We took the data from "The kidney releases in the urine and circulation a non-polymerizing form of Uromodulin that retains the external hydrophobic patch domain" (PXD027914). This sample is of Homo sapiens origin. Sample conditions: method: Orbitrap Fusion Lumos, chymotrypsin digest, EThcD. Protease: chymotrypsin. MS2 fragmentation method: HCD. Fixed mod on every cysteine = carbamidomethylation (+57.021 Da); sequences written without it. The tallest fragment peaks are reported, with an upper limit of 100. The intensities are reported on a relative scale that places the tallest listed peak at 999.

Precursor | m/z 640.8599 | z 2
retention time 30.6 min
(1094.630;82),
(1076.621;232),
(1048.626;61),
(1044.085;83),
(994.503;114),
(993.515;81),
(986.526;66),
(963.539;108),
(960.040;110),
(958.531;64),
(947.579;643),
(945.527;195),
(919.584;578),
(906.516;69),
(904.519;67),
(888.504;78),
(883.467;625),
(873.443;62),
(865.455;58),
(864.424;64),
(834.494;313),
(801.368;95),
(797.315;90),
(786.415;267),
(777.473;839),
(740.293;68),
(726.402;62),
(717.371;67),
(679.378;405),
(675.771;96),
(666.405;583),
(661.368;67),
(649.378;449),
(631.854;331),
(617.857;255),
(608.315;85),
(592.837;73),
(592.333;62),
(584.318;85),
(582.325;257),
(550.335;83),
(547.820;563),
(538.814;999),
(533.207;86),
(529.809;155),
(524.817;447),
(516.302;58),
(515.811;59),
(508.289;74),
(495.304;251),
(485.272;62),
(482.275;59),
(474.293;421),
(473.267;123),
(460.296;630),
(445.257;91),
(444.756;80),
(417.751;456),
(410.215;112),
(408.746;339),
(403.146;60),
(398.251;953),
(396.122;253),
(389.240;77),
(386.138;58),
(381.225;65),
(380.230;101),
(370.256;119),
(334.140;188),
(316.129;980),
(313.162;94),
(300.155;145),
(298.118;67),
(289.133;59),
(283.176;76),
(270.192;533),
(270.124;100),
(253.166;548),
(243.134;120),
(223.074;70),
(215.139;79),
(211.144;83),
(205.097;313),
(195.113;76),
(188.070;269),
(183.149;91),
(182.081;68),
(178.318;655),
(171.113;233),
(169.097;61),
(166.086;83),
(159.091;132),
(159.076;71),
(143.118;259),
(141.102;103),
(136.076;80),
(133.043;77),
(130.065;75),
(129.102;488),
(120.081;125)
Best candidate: IRQPPGKGLEW
P(correct): 0.99
PTMs: none | Theoretical neutral mass: 1279.7037 Da | Error: +1.2 ppm | Cleavages seen: 9 of 10 | Measured neutral mass: 1279.705 Da
Peak identities: 538.814 = b10²⁺ | 316.129 = y2-H2O | 398.251 = b3 | 777.473 = b7 | 947.579 = b9 | 883.467 = y8 | 919.584 = a9 | 253.166 = b2-NH3 | 270.192 = b2 | 417.751 = b8²⁺ | 649.378 = b6 | 474.293 = b9²⁺ | 408.746 = b8-H2O²⁺ | 631.854 = prec-H2O²⁺ | 834.494 = b8 | 205.097 = y1 | 786.415 = y7 | 143.118 = internal-GL-CO | 582.325 = internal-PGKGLE | 495.304 = b4 | 171.113 = internal-GL | 1076.621 = b10 | 334.140 = y2 | 529.809 = b10-H2O²⁺ | 300.155 = internal-GLE | 159.091 = imm(W) | 243.134 = internal-LE | 370.256 = a3 | 994.503 = y9-NH3 | 380.230 = internal-PPGK | 584.318 = y10²⁺ | 550.335 = internal-PPGKGL | 993.515 = y9-H2O | 215.139 = internal-LE-CO | 389.240 = b7²⁺ | 283.176 = internal-PGK | 195.113 = internal-PP | 381.225 = b3-NH3 | 1048.626 = a10 | 865.455 = y8-H2O